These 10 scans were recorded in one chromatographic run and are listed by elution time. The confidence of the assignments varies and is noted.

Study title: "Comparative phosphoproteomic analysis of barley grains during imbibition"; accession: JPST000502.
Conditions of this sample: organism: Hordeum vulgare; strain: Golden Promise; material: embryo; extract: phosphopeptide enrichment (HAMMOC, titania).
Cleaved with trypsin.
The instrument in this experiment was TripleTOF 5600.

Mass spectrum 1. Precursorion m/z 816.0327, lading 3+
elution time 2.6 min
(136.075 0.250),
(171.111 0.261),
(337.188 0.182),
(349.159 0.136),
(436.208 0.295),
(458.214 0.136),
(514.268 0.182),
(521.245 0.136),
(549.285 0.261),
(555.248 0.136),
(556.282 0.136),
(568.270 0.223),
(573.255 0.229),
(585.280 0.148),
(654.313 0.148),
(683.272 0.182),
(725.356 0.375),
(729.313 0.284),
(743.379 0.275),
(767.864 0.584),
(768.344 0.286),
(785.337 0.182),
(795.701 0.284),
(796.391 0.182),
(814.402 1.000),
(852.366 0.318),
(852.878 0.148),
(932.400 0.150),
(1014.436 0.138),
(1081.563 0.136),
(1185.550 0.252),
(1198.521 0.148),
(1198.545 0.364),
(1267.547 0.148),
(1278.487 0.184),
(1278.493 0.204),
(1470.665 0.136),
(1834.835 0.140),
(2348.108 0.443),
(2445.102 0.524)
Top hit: VAANSAASAAPGLS(ph)PSSSM(ox)GSLSSDK, tentative, 45% or VAANSAASAAPGLSPS(ph)SSM(ox)GSLSSDK, doubtful, 25% or VAANSAASAAPGLSPSSS(ph)M(ox)GSLSSDK, doubtful, 5% or VAANSAASAAPGLSPSSSM(ox)GS(ph)LSSDK, doubtful, 5%
Too few site-determining ions to place the modification firmly.
Observed mass: 2445.076 Da
Annotation, taking the likeliest candidate: y4 at 436.208 | y5 at 549.285 | y10 at 1014.436 | y12 at 1198.521 | y13 2+ at 683.272 | y17 2+ at 852.366 | b2 at 171.111 | b6 at 514.268 | b9 at 743.379 | b10 at 814.402 | b13 at 1081.563 | y13-H3PO4 at 1267.547 | y16-H3PO4 2+ at 767.864 | y20-H3PO4 at 1834.835 | b7-NH3 at 568.270 | b8-H2O at 654.313 | b9-H2O at 725.356 | b10-H2O at 796.391

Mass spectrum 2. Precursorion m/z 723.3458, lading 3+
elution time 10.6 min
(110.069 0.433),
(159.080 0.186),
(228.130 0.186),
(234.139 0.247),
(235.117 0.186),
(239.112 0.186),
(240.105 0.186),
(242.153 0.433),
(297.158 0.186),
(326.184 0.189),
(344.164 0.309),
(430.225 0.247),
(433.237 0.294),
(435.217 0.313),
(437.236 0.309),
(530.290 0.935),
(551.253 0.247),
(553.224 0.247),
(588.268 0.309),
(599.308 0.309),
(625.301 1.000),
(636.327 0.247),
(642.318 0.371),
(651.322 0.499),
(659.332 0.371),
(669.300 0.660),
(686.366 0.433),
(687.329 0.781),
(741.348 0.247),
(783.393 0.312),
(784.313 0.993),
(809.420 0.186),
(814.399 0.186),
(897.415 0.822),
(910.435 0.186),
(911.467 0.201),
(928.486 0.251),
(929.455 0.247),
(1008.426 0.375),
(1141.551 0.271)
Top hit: LNSGTDVLQSQQISS(ph)PAQSK, fairly confident, 85%
Observed mass: 2167.016 Da | Order not fixed by the main ion series: L1-N2, S3-D6, L8-Q9, S10-Q12, S14-S15, A17-Q18, S19-K20
Annotation: y2 at 234.139 | y4 at 433.237 | y5 at 530.290 | y7 at 784.313 | y8 at 897.415 | y13 2+ at 741.348 | b2 at 228.130 | b6 at 588.268 | b7 at 687.329 | b9 at 928.486 | y6-H3PO4 at 599.308 | y9-NH3 at 1008.426 | b3-H2O at 297.158 | b8-NH3 at 783.393 | a7 at 659.332

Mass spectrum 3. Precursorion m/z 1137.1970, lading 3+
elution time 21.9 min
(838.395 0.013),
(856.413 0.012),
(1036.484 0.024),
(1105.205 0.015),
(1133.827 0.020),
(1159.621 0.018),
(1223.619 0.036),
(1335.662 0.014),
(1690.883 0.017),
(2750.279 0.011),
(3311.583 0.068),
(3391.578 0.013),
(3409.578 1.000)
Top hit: (ac)-ASSDEKPVPT(ph)PASTGGDGGPAGKPTTTSTM(ox)LLDK, doubtful, 35% or (ac)-ASSDEKPVPTPAS(ph)TGGDGGPAGKPTTTSTM(ox)LLDK, doubtful, 10% or (ac)-ASS(ph)DEKPVPTPASTGGDGGPAGKPTTTSTM(ox)LLDK, doubtful, 5% or (ac)-AS(ph)SDEKPVPTPASTGGDGGPAGKPTTTSTM(ox)LLDK, doubtful, 5%
Too few site-determining ions to place the modification firmly.
Observed mass: 3408.569 Da
Annotation, taking the likeliest candidate: y11 at 1223.619 | y17 at 1690.883 | y28 at 2750.279 | b8 at 856.413 | y11-CH4SO at 1159.621 | b8-H2O at 838.395 | b10-H3PO4 at 1036.484 | parent at 3409.578

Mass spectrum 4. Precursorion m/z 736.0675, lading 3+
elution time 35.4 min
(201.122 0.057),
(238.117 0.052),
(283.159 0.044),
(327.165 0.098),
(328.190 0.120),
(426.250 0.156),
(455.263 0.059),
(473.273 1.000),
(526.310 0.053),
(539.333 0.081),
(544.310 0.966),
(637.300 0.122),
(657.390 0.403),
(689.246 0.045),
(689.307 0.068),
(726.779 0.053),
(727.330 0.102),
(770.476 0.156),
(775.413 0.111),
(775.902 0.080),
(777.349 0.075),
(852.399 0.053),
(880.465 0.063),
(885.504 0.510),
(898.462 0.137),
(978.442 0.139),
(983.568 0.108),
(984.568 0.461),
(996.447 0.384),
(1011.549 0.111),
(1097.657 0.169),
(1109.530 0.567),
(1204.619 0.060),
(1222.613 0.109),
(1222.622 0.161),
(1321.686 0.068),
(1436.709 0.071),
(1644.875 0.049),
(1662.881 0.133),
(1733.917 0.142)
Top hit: RSS(ph)ILGTGSGILVDLLAPGTAK, tentative, 50% or RS(ph)SILGTGSGILVDLLAPGTAK, tentative, 45%
Too few site-determining ions to place the modification firmly.
Observed mass: 2205.181 Da
Annotation, taking the likeliest candidate: y5 at 473.273 | y6 at 544.310 | y7 at 657.390 | y8 at 770.476 | y9 at 885.504 | y10 at 984.568 | y11 at 1097.657 | b5 at 637.300 | b8 at 852.399 | b10 at 996.447 | b11 at 1109.530 | b12 at 1222.622 | b13 at 1321.686 | b14 at 1436.709 | b15 2+ at 775.413 | b16 at 1662.881 | b17 at 1733.917 | y2-NH3 at 201.122 | y5-H2O at 455.263 | b4-H3PO4 at 426.250 | b5-H3PO4 at 539.333 | b10-H3PO4 at 898.462 | b10-H2O at 978.442 | b11-H3PO4 at 1011.549 | b12-H2O at 1204.619 | b16-H2O at 1644.875 | internal APGT at 327.165

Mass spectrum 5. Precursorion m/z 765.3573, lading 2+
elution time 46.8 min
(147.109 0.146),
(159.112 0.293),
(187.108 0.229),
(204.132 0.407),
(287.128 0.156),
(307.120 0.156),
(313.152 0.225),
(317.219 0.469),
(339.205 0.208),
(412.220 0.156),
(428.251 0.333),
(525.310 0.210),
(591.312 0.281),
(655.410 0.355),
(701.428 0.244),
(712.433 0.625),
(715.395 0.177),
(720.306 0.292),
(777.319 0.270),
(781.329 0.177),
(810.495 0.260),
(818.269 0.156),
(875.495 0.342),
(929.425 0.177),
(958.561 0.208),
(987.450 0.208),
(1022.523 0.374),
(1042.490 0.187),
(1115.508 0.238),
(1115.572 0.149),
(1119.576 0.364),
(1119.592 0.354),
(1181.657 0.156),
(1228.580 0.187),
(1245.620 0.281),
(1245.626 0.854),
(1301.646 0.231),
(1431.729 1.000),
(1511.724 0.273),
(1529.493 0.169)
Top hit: SVGS(ph)PM(ox)YGPLQIGK, confident, 98%
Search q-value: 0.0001 | Observed mass: 1528.700 Da | Order not fixed by the main ion series: S1-V2, G3-S4, P9-Q11, G13-K14
Annotation: y2 at 204.132 | y3 at 317.219 | y6 at 655.410 | y7 at 712.433 | y8 at 875.495 | y9 at 1022.523 | y10 at 1119.592 | b2 at 187.108 | b7 at 818.269 | y4-NH3 at 428.251 | y12-H3PO4 at 1245.626 | b4-H3PO4 at 313.152 | b7-H3PO4 at 720.306 | b8-H3PO4 at 777.319 | b10-H3PO4 at 987.450 | b11-H3PO4 at 1115.508 | b12-H3PO4 at 1228.580 | a2 at 159.112

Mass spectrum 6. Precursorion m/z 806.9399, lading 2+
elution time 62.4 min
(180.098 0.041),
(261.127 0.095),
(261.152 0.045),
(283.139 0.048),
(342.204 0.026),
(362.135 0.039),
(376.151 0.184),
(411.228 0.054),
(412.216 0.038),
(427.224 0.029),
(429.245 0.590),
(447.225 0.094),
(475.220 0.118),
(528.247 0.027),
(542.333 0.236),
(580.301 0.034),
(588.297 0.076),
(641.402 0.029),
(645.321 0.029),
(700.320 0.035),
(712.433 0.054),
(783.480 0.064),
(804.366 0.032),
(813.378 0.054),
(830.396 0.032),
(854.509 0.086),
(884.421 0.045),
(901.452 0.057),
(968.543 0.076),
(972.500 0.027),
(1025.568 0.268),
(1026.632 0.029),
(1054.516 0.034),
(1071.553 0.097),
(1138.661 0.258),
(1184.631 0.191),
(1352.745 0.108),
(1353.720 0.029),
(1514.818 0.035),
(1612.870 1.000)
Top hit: LM(ox)DVLGNAAAVLPANK, confident, 99%
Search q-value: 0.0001 | Observed mass: 1611.865 Da | Order not fixed by the main ion series: L1-M2, P13-A14, N15-K16
Annotation: y2 at 261.152 | y4 at 429.245 | y5 at 542.333 | y6 at 641.402 | y7 at 712.433 | y8 at 783.480 | y9 at 854.509 | y10 at 968.543 | y11 at 1025.568 | y12 at 1138.661 | b2 at 261.127 | b3 at 376.151 | b4 at 475.220 | b5 at 588.297 | b6 at 645.321 | b8 at 830.396 | b9 at 901.452 | b10 at 972.500 | b11 at 1071.553 | b12 at 1184.631 | b14 at 1352.745 | y4-NH3 at 412.216 | b8-NH3 at 813.378 | b9-NH3 at 884.421 | b11-NH3 at 1054.516 | a4 at 447.225 | parent at 1612.870 | internal PAN at 283.139 | internal M(ox)DV at 362.135

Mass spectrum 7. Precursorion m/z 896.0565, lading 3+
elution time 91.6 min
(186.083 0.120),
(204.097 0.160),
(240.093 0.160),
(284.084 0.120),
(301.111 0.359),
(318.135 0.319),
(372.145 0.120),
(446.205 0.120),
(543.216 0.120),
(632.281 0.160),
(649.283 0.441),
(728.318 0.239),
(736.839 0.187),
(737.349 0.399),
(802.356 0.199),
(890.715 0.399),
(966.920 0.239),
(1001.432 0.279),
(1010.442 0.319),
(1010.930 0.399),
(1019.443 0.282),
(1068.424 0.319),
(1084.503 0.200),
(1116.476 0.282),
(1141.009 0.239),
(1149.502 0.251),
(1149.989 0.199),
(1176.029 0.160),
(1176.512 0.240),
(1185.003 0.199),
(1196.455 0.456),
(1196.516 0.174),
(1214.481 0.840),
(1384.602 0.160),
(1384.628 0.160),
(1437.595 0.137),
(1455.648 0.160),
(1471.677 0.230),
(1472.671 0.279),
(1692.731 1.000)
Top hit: EQSY(ph)SRSPAQPPQREESPYANNA, doubtful, 35% or EQSYSRS(ph)PAQPPQREESPYANNA, doubtful, 20% or EQS(ph)YSRSPAQPPQREESPYANNA, doubtful, 20% or EQSYS(ph)RSPAQPPQREESPYANNA, doubtful, 10%
Too few site-determining ions to place the modification firmly.
Observed mass: 2685.148 Da
Annotation, taking the likeliest candidate: y2 at 204.097 | y3 at 318.135 | y6 at 649.283 | y13 at 1472.671 | y13 2+ at 736.839 | b10 at 1214.481 | b14 at 1692.731 | b17 2+ at 1019.443 | b19 2+ at 1149.502 | b20 2+ at 1185.003 | y3-NH3 at 301.111 | y4-NH3 at 372.145 | y13-NH3 at 1455.648 | y13-NH3 2+ at 728.318 | b2-H2O at 240.093 | b9-H2O at 1068.424 | b10-H2O at 1196.455 | b16-H2O 2+ at 966.920 | b17-H2O 2+ at 1010.442 | b17-NH3 2+ at 1010.930 | b20-H2O 2+ at 1176.029 | b20-NH3 2+ at 1176.512 | internal PYAN at 446.205 | internal PPQREE at 737.349

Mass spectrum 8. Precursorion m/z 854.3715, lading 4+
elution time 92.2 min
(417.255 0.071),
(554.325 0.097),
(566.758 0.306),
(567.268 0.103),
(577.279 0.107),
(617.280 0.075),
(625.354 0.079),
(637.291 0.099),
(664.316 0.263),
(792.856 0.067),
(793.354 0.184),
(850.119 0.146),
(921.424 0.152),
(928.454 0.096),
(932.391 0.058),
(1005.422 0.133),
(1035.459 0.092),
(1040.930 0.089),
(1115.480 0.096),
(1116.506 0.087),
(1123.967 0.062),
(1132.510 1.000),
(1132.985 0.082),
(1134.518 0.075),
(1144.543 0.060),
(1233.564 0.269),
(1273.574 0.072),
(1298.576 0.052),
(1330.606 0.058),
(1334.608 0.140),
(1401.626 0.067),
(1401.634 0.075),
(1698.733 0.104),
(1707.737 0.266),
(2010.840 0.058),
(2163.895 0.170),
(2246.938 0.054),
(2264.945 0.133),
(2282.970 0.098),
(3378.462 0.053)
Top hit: RFLHASTDSEEGANS(ph)PTEATTPNQESTEEAK, confident, 98%
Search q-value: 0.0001 | Observed mass: 3413.457 Da | Order not fixed by the main ion series: R1-L3, S6-D8, S9-E10, N14-E18, T27-K31
Annotation: y5 at 577.279 | y6 at 664.316 | y7 at 793.354 | y8 at 921.424 | y9 at 1035.459 | y10 at 1132.510 | y10 2+ at 566.758 | y11 at 1233.564 | y11 2+ at 617.280 | y12 at 1334.608 | b3 at 417.255 | b4 at 554.325 | b5 at 625.354 | b8 at 928.454 | b10 at 1144.543 | b11 at 1273.574 | b11 2+ at 637.291 | b12 at 1330.606 | b13 at 1401.634 | b18 2+ at 1005.422 | b19 2+ at 1040.930 | b21 at 2282.970 | y10-NH3 at 1115.480 | b15-H3PO4 2+ at 792.856 | b17-NH3 2+ at 932.391 | b20-H2O at 2163.895 | b21-H2O at 2264.945 | b21-H2O 2+ at 1132.985 | parent-NH3 4+ at 850.119 | parent 2+ at 1707.737

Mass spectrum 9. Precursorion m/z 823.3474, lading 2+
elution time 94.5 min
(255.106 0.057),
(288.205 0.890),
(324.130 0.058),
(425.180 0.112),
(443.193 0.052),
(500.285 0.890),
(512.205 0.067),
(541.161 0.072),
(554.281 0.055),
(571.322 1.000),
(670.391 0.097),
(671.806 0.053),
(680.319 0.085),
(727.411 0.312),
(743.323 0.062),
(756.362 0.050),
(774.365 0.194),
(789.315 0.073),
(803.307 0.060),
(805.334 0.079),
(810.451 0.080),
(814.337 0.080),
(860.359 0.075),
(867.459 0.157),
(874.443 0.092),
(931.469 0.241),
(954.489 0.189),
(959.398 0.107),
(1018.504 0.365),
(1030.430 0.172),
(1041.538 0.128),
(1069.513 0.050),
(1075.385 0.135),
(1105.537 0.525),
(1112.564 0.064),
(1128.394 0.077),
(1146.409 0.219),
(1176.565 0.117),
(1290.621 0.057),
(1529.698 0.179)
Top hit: TSS(ph)NASSGM(ox)GVAPDIR, tentative, 55% or T(ph)SSNASSGM(ox)GVAPDIR, doubtful, 20% or TS(ph)SNASSGM(ox)GVAPDIR, doubtful, 20%
Too few site-determining ions to place the modification firmly.
Observed mass: 1644.680 Da
Annotation, taking the likeliest candidate: y2 at 288.205 | y4 at 500.285 | y5 at 571.322 | y6 at 670.391 | y7 at 727.411 | y8 at 874.443 | y9 at 931.469 | y10 at 1018.504 | y11 at 1105.537 | y12 at 1176.565 | y13 at 1290.621 | b5 at 541.161 | b11 at 1075.385 | b12 at 1146.409 | y8-CH4SO at 810.451 | y11-CH4SO at 1041.538 | y14-H3PO4 2+ at 680.319 | b5-H3PO4 at 443.193 | b12-H2O at 1128.394 | parent-H3PO4 2+ at 774.365 | parent-H2O 2+ at 814.337

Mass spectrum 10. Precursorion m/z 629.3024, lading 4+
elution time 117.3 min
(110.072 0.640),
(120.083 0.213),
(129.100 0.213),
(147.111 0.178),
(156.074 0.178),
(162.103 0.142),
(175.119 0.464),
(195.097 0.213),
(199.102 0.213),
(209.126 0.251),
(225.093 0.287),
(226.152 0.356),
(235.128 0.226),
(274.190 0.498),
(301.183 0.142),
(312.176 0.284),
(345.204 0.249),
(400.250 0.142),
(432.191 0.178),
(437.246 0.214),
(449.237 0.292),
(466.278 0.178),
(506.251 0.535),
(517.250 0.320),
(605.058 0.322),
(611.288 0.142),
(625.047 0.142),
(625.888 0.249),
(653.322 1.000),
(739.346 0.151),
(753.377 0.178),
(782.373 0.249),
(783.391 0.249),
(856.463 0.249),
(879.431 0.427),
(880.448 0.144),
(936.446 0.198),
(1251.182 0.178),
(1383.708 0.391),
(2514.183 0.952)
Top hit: KPHSIVGHPDFVS(ph)PGPEFGHHR, fairly confident, 95%
Observed mass: 2513.180 Da | Order not fixed by the main ion series: K1-P2, H3-H8, P9-S13
Annotation: y1 at 175.119 | y2 at 312.176 | y3 at 449.237 | y4 at 506.251 | y5 at 653.322 | y6 at 782.373 | y7 at 879.431 | y8 at 936.446 | y9 2+ at 517.250 | b2 at 226.152 | b8 at 856.463 | b2-NH3 at 209.126 | b3-H2O at 345.204 | b13-H3PO4 at 1383.708 | parent-NH3 4+ at 625.047 | parent at 2514.183 | internal HSIV at 437.246 | imm(H) at 110.072 | imm(F) at 120.083